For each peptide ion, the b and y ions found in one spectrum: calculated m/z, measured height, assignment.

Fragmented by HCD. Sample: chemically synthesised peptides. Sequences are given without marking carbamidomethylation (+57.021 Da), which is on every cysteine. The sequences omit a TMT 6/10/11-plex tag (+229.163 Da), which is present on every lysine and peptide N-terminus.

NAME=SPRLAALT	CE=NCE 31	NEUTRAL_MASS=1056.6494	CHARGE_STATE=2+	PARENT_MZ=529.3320
peak_mz	Abundance	assignment
120.0655	12	y(1)
233.1496	16	y(2)
317.2022	21	b(1)
342.2237	4	b(4)(2+)
377.7423	13	b(5)(2+)
413.2608	49	b(6)(2+)
414.2550	3	b(2)
469.8029	100	b(7)(2+)
570.3561	3	b(3)
741.4617	27	y(7)
754.4773	4	b(5)
825.5144	12	b(6)
938.5984	7	b(7)

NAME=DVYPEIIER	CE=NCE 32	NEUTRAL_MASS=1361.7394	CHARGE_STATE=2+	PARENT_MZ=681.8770
peak_mz	Abundance	assignment
175.1190	91	y(1)
304.1616	6	y(2)
345.1971	58	b(1)
378.7162	1	y(6)(2+)
444.2656	48	b(2)
530.3297	38	y(4)
607.3289	85	b(3)
659.3723	6	y(5)
704.3817	4	b(4)
756.4250	57	y(6)
833.4243	100	b(5)
919.4883	49	y(7)
946.5083	67	b(6)
1018.5568	57	y(8)
1059.5924	28	b(7)
1188.6350	41	b(8)

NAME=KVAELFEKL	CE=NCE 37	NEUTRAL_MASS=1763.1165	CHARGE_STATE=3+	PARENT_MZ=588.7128
peak_mz	Abundance	assignment
132.1019	8	y(1)
245.1835	2	y(2)(2+)
294.2177	18	b(1)(2+)
343.7519	23	b(2)(2+)
379.2704	31	b(3)(2+)
443.7917	100	b(4)(2+)
489.3598	29	y(2)
500.3338	50	b(5)(2+)
573.8680	24	b(6)(2+)
587.4281	7	b(1)
618.4024	31	y(3)
638.3893	29	b(7)(2+)
686.4965	3	b(2)
757.5336	4	b(3)
765.4708	32	y(4)
878.5549	19	y(5)
886.5762	11	b(4)
999.6603	8	b(5)
1007.5975	12	y(6)
1078.6345	12	y(7)
1146.7288	4	b(6)
1177.7030	6	y(8)
1275.7712	6	b(7)

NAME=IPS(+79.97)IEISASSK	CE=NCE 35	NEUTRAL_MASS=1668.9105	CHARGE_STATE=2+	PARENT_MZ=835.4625
peak_mz	Abundance	assignment
343.2543	100	b(1)
376.2757	24	y(1)
440.3070	3	b(2)
463.3078	8	y(2)
550.3398	14	y(3)
621.3769	10	y(4)
708.4089	18	y(5)
821.4930	10	y(6)
950.5356	7	y(7)
1063.6196	5	y(8)
1327.6708	1	y(10)

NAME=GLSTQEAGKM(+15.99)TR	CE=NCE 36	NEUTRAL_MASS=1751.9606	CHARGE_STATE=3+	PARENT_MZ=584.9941
peak_mz	Abundance	assignment
175.1190	87	y(1)
212.1047	3	y(3)(2+)
276.1666	30	y(2)
287.1917	27	b(1)
400.2757	37	b(2)
419.2443	3	y(5)(2+)
454.7629	70	y(6)(2+)
487.3078	43	b(3)
519.2842	7	y(7)(2+)
583.3135	7	y(8)(2+)
588.3555	57	b(4)
633.8373	7	y(9)(2+)
665.8902	57	b(9)(2+)
677.3533	13	y(10)(2+)
716.4140	70	b(5)
733.8954	7	y(11)(2+)
739.4079	13	b(10)(2+)
789.9317	30	b(11)(2+)
837.4814	7	y(5)
845.4566	100	b(6)
916.4937	13	b(7)

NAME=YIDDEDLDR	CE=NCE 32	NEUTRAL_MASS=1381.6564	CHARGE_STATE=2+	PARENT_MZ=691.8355
peak_mz	Abundance	assignment
175.1190	100	y(1)
290.1459	5	y(2)
393.2336	35	b(1)
403.2299	84	y(3)
506.3176	16	b(2)
518.2569	16	y(4)
621.3445	46	b(3)
647.2995	44	y(5)
736.3715	54	b(4)
762.3264	39	y(6)
865.4141	16	b(5)
877.3534	11	y(7)
980.4410	84	b(6)
990.4374	18	y(8)
1093.5251	8	b(7)
1208.5520	41	b(8)

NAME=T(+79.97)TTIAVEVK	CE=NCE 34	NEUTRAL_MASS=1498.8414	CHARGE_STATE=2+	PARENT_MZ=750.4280
peak_mz	Abundance	assignment
376.2757	100	y(1)
411.1842	47	b(1)
475.3441	76	y(2)
512.2319	4	b(2)
604.3867	75	y(3)
613.2796	4	b(3)
703.4551	57	y(4)
726.3636	9	b(4)
774.4922	80	y(5)
797.4008	14	b(5)
887.5764	27	y(6)
896.4692	9	b(6)
988.6240	22	y(7)
1025.5117	9	b(7)
1089.6716	38	y(8)
1124.5802	4	b(8)

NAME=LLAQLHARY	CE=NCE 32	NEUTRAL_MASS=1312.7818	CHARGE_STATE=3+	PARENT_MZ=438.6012
peak_mz	Abundance	assignment
273.6428	36	y(4)(2+)
330.1848	5	y(5)(2+)
338.1823	5	y(2)
343.2543	34	b(1)
409.2194	51	y(3)
429.7327	1	y(7)(2+)
453.2921	2	b(6)(2+)
456.3383	77	b(2)
486.2747	2	y(8)(2+)
488.8107	1	b(7)(2+)
527.3754	94	b(3)
546.2783	100	y(4)
655.4340	77	b(4)
659.3624	41	y(5)
768.5181	15	b(5)
787.4210	10	y(6)
858.4581	7	y(7)
971.5421	4	y(8)